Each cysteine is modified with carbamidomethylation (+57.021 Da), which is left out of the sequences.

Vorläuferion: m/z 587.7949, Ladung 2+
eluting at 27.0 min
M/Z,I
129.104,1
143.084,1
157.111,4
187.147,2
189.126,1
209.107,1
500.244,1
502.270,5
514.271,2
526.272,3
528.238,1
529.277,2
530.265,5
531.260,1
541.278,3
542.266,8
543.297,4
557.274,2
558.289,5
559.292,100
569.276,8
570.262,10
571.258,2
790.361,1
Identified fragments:
- y(7), 790.361
- b(2) +AA, 143.084
ID: AAEIEAQADEK
ID confidence: 60%
Competing matches: none
Observed mass: 1173.575 Da

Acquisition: Conditions of this sample: material: bacterial cells; medium: meat simulation medium; time: exponential growth phase. For digestion, trypsin was used. These are HCD spectra acquired on Q Exactive HF-X.